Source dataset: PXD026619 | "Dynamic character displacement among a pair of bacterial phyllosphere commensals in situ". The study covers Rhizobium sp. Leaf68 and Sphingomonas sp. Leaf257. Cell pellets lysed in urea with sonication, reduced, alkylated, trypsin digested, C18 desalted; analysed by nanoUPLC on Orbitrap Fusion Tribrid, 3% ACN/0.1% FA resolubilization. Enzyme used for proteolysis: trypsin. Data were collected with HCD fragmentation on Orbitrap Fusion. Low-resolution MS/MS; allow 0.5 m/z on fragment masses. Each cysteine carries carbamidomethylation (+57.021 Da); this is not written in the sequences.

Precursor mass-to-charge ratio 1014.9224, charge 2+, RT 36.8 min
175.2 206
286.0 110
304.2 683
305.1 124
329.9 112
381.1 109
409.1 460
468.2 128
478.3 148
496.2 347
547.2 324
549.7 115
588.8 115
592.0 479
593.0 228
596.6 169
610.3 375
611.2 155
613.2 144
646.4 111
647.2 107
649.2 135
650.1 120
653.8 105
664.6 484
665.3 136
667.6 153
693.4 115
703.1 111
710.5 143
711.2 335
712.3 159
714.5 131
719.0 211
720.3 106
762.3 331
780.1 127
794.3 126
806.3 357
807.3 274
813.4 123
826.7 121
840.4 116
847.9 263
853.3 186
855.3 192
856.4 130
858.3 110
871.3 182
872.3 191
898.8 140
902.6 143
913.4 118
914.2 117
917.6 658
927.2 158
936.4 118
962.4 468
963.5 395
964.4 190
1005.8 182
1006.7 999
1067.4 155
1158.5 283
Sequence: (pyro)-QCHSNTCPVGVCVQDER
Match confidence: very strong
Chemical formula: C79H125N27O30S3; Mass error: +2.7 ppm; Matched intensity: 45%; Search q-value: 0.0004; Neutral mass: 2027.830 Da; Order not shown by the fragments: Q1-H3, P8-V9, G10-V11, Q14-D15
Assigned peaks: 175.2 = y1, 304.2 = y2, 547.2 = y4, 646.4 = y5, 806.3 = y6, 962.4 = y8, 1158.5 = y10, 710.5 = y12²⁺, 409.1 = b3, 496.2 = b4, 610.3 = b5, 711.2 = b6, 871.3 = b7, 1067.4 = b9, 853.3 = b7-H2O, 381.1 = a3, 468.2 = a4, 1005.8 = parent-H2O²⁺, 1006.7 = parent-NH3²⁺, 611.2 = b5 isotope, 712.3 = b6 isotope